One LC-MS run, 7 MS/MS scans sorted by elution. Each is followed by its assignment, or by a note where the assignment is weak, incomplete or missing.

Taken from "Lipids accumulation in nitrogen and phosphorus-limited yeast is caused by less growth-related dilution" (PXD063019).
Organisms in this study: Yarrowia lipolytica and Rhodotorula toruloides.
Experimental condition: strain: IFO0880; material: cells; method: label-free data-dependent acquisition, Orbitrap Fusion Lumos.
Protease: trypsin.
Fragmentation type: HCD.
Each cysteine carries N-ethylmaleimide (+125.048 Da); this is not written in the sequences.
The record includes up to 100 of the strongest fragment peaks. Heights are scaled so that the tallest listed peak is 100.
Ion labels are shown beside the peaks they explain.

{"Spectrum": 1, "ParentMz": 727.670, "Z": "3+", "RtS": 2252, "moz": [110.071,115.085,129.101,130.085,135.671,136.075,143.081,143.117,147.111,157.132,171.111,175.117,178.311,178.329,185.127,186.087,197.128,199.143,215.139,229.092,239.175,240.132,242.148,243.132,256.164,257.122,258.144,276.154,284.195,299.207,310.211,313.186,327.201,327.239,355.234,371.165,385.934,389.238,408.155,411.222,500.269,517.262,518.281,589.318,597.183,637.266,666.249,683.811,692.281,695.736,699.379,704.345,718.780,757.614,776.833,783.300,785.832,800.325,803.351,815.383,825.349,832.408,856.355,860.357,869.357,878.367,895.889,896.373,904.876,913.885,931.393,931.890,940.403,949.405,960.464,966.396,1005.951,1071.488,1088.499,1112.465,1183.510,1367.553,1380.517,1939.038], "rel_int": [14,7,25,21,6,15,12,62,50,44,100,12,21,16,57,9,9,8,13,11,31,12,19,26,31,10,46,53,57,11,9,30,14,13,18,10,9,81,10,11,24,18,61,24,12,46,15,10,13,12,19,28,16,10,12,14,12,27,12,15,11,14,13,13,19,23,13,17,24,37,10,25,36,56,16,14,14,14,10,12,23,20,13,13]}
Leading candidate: none found

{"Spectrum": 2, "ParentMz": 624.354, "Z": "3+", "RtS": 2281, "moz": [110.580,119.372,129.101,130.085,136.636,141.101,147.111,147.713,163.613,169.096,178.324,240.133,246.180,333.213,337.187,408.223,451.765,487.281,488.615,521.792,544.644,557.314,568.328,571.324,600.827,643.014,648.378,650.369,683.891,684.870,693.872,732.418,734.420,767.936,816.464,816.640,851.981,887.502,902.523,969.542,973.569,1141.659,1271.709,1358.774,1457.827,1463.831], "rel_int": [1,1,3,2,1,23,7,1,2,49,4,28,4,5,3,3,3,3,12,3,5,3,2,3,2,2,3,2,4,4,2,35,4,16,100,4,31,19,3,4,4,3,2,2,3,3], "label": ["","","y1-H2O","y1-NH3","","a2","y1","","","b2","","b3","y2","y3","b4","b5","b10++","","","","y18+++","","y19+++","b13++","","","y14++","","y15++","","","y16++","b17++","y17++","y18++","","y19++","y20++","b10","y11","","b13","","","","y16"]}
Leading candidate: PAAPAPAAVRPAAPAASASVK
Match probability: 0.99
Molecular formula: C83H139N25O24
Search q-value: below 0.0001

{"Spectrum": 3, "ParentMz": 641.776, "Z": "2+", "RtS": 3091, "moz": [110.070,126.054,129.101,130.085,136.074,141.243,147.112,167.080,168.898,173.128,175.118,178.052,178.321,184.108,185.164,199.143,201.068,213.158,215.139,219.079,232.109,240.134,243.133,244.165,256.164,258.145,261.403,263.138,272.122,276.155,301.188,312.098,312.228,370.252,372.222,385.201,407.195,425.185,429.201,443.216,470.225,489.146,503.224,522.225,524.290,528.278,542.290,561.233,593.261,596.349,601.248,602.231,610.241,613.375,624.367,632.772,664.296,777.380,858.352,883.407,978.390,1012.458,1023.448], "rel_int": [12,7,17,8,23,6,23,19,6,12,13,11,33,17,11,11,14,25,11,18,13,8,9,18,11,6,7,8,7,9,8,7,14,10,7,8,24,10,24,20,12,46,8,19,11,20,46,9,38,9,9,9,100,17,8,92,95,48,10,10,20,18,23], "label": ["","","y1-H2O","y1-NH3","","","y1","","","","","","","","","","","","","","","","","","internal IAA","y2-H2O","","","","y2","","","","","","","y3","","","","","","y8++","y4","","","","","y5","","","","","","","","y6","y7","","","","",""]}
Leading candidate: QM(ox)CIAADMEK at M+2
Match probability: 0.90
Molecular formula: C51H85N13O19S3
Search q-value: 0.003

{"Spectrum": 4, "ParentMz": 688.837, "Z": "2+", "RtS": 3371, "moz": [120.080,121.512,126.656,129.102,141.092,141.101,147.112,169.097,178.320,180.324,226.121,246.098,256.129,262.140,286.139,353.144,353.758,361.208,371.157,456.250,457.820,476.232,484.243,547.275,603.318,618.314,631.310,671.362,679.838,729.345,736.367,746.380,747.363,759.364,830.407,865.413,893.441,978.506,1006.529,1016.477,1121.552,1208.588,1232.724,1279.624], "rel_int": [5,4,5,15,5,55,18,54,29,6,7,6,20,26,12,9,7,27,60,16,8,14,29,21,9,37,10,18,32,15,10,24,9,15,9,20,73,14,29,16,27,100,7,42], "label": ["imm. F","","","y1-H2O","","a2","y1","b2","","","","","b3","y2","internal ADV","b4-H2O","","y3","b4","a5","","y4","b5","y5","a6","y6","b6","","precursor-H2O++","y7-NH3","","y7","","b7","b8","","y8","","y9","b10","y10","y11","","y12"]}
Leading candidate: PASDLFQAADVDK
Match probability: 0.99
Molecular formula: C60H93N15O22
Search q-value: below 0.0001

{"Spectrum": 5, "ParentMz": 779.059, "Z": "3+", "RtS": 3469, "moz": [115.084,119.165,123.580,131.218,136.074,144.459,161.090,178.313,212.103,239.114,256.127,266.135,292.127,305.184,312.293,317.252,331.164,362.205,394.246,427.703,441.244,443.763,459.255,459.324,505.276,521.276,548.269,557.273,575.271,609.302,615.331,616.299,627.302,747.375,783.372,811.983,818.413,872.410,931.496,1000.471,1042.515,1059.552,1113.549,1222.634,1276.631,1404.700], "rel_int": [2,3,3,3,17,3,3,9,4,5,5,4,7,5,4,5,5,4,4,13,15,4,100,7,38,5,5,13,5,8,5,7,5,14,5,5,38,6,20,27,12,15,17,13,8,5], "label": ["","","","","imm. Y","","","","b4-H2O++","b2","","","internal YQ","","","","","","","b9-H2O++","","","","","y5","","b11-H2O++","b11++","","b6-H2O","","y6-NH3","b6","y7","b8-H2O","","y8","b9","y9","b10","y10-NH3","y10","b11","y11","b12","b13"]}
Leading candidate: THTTSVSSAQLYQLANQPGGFK
Match probability: 0.90
Molecular formula: C102H159N29O34
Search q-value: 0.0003

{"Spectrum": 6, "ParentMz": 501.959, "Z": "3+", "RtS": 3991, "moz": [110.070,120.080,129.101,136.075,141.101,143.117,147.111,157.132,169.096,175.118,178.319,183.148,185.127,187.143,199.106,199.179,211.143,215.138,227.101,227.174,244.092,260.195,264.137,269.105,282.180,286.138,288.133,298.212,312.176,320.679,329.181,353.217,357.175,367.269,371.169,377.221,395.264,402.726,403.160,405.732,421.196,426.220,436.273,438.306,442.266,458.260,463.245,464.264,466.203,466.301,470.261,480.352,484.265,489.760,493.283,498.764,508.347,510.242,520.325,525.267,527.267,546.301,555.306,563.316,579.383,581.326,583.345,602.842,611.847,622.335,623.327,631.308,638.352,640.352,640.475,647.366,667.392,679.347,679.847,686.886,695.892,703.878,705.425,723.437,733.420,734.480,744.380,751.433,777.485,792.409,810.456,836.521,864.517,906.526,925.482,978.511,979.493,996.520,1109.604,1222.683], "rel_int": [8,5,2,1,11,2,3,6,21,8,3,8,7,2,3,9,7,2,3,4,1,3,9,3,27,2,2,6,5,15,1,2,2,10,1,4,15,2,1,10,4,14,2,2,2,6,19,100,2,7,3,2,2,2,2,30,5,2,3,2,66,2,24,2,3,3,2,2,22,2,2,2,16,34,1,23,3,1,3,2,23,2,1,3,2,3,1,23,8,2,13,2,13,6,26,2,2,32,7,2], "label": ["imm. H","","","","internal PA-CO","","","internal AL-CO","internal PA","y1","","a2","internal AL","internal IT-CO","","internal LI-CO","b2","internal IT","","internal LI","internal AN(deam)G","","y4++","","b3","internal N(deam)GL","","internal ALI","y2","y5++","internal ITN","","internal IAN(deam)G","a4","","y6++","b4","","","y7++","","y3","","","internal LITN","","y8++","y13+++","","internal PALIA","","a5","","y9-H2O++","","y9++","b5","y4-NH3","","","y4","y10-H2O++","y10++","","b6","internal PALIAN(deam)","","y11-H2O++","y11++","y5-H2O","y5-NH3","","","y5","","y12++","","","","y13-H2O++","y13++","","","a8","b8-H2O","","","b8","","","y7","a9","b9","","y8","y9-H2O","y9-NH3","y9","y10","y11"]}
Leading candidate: IPALIAN(deam)GLITNHR
Match probability: 0.99
Molecular formula: C67H114N20O19
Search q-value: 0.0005

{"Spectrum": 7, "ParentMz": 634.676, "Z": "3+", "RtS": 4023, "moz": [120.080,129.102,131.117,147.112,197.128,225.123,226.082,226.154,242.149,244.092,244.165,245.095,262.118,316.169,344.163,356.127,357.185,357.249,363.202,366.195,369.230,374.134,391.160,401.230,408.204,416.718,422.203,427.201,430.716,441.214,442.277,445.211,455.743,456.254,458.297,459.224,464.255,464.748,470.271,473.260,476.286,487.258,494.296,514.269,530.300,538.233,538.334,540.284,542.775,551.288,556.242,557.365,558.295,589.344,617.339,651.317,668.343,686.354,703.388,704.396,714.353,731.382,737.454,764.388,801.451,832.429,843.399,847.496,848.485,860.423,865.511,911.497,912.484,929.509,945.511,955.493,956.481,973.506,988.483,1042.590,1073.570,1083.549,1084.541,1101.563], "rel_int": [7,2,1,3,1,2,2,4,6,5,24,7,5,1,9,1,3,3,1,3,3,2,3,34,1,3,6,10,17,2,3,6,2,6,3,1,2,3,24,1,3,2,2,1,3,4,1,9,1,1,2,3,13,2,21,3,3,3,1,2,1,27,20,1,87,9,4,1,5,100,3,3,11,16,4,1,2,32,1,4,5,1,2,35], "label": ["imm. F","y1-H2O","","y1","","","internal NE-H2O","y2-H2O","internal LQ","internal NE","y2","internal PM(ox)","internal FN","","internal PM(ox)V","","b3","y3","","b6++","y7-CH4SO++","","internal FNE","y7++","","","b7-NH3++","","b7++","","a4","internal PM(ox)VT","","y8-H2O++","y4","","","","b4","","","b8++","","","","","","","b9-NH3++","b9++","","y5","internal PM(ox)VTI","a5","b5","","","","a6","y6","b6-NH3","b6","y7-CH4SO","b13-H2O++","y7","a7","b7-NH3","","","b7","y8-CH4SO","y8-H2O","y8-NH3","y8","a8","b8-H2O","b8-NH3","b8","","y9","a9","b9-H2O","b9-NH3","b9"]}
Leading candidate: REAIFNELQPM(ox)VTIPK
Match probability: 0.99
Molecular formula: C85H140N22O25S
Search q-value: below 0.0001